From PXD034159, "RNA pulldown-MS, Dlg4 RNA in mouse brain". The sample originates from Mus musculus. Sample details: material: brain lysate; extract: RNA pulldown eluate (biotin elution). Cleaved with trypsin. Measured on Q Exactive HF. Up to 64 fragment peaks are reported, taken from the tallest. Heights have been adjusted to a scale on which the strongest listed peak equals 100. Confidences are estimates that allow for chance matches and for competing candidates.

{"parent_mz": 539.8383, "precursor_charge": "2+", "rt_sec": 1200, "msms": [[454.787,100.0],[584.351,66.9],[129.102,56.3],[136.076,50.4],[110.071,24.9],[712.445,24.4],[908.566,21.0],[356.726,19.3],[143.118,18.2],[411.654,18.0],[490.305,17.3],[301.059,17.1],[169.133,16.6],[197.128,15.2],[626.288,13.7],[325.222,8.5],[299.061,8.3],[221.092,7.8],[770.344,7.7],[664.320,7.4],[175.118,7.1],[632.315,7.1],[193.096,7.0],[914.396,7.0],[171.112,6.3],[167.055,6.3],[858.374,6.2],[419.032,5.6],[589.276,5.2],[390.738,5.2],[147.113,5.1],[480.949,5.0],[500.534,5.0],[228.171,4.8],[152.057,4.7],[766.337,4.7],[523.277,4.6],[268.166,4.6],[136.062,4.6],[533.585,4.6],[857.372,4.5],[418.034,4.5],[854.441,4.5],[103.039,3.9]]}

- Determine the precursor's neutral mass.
  The neutral mass is 1077.662 Da, from (m/z − 1.00728) × 2.

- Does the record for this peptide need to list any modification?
  No, none to report.

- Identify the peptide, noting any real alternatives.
  VAPVKPSRPK (secure, 99%)

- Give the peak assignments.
  147.113 -> y1, 584.351 -> y5, 712.445 -> y6, 356.726 -> y6^2+, 908.566 -> y8, 454.787 -> y8^2+, 490.305 -> y9^2+, 171.112 -> b2, 268.166 -> b3, 129.102 -> y1-H2O, 143.118 -> a2, 169.133 -> PV-CO internal, 197.128 -> PV internal, 228.171 -> VK internal, 325.222 -> PVK internal

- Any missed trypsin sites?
  There are none.